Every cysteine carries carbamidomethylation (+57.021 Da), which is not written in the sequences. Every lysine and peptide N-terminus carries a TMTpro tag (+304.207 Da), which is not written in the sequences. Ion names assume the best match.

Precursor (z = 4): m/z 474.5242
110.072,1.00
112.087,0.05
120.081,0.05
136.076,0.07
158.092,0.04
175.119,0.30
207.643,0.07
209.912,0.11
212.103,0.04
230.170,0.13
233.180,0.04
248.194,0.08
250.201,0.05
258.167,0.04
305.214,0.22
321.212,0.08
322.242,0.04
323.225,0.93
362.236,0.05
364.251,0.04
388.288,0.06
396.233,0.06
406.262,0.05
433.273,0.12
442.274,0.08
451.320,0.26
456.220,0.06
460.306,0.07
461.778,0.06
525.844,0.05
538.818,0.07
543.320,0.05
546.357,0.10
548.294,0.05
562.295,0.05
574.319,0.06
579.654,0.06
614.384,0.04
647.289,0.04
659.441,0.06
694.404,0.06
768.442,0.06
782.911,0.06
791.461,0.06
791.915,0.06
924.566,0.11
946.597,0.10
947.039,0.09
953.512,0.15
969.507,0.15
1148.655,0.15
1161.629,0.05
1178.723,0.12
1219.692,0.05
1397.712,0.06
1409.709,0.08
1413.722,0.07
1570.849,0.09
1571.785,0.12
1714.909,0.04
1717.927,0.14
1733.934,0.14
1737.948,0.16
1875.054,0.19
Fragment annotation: 110.072 immonium H, 305.214 tag ion, 396.233 y4++, 433.273 b1, 451.320 y1, 546.357 b2, 659.441 b3, 694.404 y3, 791.461 y4
Peptide candidates:
#1 QLIHNGHPNEK: 99%
Modifications: only the fixed ones | Elemental formula: C71[13C]14H137N21[15N]4O23 | Precursor error: +0.4 ppm | Share of listed intensity explained: 27% | Bonds covered: 6 of 10 | Protein's organism: Python bivittatus | Observed mass: 1894.068 Da

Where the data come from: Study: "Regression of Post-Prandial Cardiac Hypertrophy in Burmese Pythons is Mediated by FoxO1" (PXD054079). Species of origin: Python bivittatus. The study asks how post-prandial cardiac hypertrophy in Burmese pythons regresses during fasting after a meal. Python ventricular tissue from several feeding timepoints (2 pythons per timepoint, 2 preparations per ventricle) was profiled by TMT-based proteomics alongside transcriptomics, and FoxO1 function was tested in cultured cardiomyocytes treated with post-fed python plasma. Recorded for this sample: material: heart ventricle tissue; mixed: pooled feeding timepoints (TMT multiplex). Proteins were digested with trypsin. Instrument | Q Exactive HF-X. Processing: isotope clusters collapsed and converted to charge 1; other peaks left as measured.